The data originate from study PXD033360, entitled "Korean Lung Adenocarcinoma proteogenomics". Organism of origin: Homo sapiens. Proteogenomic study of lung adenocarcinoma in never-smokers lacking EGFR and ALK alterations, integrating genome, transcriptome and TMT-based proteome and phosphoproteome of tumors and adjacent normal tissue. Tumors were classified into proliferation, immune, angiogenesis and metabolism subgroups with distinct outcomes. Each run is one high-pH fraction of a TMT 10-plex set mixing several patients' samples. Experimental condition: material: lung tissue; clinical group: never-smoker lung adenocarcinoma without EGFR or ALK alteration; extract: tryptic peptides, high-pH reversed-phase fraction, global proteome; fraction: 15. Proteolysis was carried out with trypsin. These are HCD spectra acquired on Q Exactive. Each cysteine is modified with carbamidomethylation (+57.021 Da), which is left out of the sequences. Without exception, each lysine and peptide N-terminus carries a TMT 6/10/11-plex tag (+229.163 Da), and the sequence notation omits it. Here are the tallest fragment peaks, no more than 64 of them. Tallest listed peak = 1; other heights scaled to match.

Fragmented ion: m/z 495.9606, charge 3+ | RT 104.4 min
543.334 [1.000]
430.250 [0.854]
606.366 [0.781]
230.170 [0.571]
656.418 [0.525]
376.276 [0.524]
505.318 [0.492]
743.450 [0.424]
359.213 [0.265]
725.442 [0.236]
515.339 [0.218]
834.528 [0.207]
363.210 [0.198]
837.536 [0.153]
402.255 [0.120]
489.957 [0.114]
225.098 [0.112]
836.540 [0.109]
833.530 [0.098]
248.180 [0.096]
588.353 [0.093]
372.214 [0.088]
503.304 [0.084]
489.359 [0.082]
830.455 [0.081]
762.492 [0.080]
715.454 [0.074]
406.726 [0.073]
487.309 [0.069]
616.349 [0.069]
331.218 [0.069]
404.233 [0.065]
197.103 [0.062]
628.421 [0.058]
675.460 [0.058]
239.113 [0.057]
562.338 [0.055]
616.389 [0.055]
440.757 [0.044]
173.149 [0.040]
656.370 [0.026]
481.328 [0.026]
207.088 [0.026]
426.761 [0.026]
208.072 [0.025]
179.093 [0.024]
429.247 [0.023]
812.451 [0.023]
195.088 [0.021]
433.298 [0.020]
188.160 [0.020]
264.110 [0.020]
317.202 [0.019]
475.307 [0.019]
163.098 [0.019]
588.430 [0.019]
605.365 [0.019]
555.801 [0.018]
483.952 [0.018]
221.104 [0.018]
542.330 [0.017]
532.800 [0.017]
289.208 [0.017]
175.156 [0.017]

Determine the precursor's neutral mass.
1484.860 Da, the result of (m/z minus 1.00728) times 3.

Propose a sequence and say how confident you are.
EAILSHTEK
Match confidence: confident

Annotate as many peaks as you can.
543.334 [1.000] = b(3)
430.250 [0.854] = b(2)
606.366 [0.781] = y(3)
230.170 [0.571] = cleaved tag
656.418 [0.525] = b(4)
376.276 [0.524] = y(1)
505.318 [0.492] = y(2)
743.450 [0.424] = b(5)
359.213 [0.265] = b(1)
725.442 [0.236] = b(5)-H2O
515.339 [0.218] = a(3)
834.528 [0.207] = ?
363.210 [0.198] = y(4)-H2O++
837.536 [0.153] = ?
402.255 [0.120] = a(2)
489.957 [0.114] = p-H2O+++
225.098 [0.112] = int SH
836.540 [0.109] = ?
833.530 [0.098] = ?
248.180 [0.096] = ?
588.353 [0.093] = y(3)-H2O
372.214 [0.088] = y(4)++
503.304 [0.084] = ?
489.359 [0.082] = ?
830.455 [0.081] = y(5)
762.492 [0.080] = ?
715.454 [0.074] = a(5)
406.726 [0.073] = y(5)-H2O++
487.309 [0.069] = y(2)-H2O
616.349 [0.069] = ?
331.218 [0.069] = a(1)
404.233 [0.065] = ?
197.103 [0.062] = int SH-CO
628.421 [0.058] = a(4)
675.460 [0.058] = ?
239.113 [0.057] = int HT
562.338 [0.055] = ?
616.389 [0.055] = ?
440.757 [0.044] = b(6)++
173.149 [0.040] = ?
656.370 [0.026] = ?
481.328 [0.026] = ?
207.088 [0.026] = int SH-H2O
426.761 [0.026] = ?
208.072 [0.025] = ?
179.093 [0.024] = ?
429.247 [0.023] = ?
812.451 [0.023] = y(5)-H2O
195.088 [0.021] = ?
433.298 [0.020] = ?
188.160 [0.020] = ?
264.110 [0.020] = ?
317.202 [0.019] = ?
475.307 [0.019] = ?
163.098 [0.019] = ?
588.430 [0.019] = ?
605.365 [0.019] = ?
555.801 [0.018] = b(8)++
483.952 [0.018] = ?
221.104 [0.018] = int HT-H2O
542.330 [0.017] = ?
532.800 [0.017] = ?
289.208 [0.017] = ?
175.156 [0.017] = ?

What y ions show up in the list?
y1, y2, y3, y4 and y5.